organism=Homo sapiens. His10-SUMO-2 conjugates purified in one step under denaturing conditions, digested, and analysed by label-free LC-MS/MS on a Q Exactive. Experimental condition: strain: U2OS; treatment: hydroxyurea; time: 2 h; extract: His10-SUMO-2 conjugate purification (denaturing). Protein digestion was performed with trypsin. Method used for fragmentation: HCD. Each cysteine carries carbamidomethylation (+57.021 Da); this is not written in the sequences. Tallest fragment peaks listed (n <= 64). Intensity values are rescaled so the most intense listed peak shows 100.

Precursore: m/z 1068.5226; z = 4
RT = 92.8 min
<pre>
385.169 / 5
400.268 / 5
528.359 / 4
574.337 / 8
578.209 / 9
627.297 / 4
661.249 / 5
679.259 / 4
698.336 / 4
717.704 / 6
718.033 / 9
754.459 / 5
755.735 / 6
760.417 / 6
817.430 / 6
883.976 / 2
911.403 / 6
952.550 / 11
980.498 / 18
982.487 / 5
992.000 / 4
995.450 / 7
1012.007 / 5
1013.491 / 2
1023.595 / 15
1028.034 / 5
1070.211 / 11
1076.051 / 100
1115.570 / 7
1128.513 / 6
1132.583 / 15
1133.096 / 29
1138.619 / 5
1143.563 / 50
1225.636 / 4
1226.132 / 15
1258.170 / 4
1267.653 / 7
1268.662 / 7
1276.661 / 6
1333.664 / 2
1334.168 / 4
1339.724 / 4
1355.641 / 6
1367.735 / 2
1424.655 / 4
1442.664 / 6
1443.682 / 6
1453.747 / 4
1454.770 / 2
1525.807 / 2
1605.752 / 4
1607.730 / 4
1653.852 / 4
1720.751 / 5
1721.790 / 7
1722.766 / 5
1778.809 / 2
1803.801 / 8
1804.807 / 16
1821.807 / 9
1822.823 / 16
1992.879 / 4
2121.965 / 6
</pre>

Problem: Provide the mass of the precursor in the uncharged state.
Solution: 4270.061 Da [(m/z − 1.00728) × 4].

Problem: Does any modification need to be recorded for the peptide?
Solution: Yes, it carries cyclisation to pyroglutamate on the N-terminus.

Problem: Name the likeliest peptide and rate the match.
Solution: (pyro)-QVLLHWGYYPDSYDTWIPASEIEASVEDAPTPEKPRK (99%)

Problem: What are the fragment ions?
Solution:
PASE internal	385.169
y3	400.268
y4	528.359
b5	574.337
PDSYD internal	578.209
PASEIE internal	627.297
PDSYDT internal	679.259
y20^3	717.704
y20^3 13C	718.033
y6	754.459
b6	760.417
b7	817.430
y16^2	883.976
b15^2	911.403
y8	952.550
b8	980.498
y18^2	992.000
b16-H2O^2	995.450
y9	1023.595
y20^2	1076.051
a9	1115.570
y21^2	1132.583
y10	1138.619
b9	1143.563
y22^2	1225.636
y11	1267.653
y11 13C	1268.662
y24^2	1333.664
y24^2 13C	1334.168
b11	1355.641
b12-H2O	1424.655
b12	1442.664
y13	1453.747
b13	1605.752
y15	1653.852
b14	1720.751
b15-H2O	1803.801
b15-NH3	1804.807
b15	1821.807
b15 13C	1822.823

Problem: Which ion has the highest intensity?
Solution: m/z 1076.051 is y20^2: the last 20 residues (PASEIEASVEDAPTPEKPRK), charge 2+.

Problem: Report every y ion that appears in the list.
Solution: y3, y4, y6, y8, y9, y10, y11, y13, y15, y16, y18, y20, y21, y22 and y24.

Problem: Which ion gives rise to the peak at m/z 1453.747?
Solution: m/z 1453.747, ion y13, the last 13 residues (SVEDAPTPEKPRK), charge 1+.

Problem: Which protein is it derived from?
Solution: SWI/SNF complex subunit SMARCC2 (SMARCC2, Q8TAQ2), residues 200 to 236.